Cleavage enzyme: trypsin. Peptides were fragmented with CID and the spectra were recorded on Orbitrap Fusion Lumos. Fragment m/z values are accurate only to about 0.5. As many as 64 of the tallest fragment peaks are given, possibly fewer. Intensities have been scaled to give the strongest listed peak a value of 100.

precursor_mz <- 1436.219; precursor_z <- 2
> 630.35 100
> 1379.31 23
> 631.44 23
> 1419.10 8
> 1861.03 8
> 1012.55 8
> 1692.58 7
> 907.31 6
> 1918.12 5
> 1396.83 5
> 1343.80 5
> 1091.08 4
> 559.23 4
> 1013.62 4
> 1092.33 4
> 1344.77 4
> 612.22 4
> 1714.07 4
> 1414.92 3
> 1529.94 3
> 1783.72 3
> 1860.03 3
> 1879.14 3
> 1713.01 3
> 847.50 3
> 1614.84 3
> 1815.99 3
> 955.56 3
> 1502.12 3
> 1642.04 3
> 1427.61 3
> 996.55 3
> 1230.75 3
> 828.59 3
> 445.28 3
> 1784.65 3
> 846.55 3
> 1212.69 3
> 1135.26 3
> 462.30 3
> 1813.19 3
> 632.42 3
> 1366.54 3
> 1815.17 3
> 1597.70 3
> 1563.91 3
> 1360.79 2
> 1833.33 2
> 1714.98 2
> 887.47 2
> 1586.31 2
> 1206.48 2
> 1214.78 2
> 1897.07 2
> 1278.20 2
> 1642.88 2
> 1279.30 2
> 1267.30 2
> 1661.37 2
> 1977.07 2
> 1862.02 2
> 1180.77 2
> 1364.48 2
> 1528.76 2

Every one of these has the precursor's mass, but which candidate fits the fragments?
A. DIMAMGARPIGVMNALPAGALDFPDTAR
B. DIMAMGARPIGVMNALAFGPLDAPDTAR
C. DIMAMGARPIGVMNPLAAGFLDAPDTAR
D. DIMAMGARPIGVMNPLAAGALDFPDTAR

Which one? B, DIMAMGARPIGVMNALAFGPLDAPDTAR.

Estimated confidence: 0.99
Fragment assignments: 445.28 y4-NH3+ | 462.30 y4+ | 559.23 y5+ | 630.35 y6+ | 631.44 y6+ iso1 | 828.59 b8-H2O+ | 846.55 b8+ | 955.56 y9+ | 1012.55 y10+ | 1230.75 y12+ | 1396.83 y14-H2O+ | 1414.92 y14+ | 1713.01 b17+ | 1714.07 b17+ iso1 | 1860.03 b18+